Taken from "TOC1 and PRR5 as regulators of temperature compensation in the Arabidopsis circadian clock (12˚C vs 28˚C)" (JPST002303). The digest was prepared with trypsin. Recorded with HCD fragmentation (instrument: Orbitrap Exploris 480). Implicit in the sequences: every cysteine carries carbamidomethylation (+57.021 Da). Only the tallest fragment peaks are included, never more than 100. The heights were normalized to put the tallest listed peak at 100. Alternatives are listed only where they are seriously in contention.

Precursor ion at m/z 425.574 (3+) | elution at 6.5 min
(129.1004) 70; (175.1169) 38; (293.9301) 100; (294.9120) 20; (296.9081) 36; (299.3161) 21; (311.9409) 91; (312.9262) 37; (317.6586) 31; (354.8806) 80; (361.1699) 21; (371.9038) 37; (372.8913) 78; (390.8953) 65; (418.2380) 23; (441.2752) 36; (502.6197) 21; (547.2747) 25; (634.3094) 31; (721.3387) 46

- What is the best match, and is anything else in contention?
  KLQALSSEDRK (prob. 99%)

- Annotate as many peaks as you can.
  y1-H2O 129.1004, y5 2+ 317.6586, y6 2+ 361.1699, y3 418.2380, b4 441.2752, y4 547.2747, y5 634.3094, y6 721.3387

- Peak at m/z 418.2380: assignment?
  The peak at m/z 418.2380 belongs to y3, i.e. the last 3 residues (DRK), charge 1+.

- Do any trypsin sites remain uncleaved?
  Yes, 2; the enzyme did not cut after K1 and R10.

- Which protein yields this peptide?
  Delta-1-pyrroline-5-carboxylate synthase A (P5CSA, P54887), residues 308 to 318; the same sequence is also encoded elsewhere (other genes: 6).

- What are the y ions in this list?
  y3, y4, y5 and y6.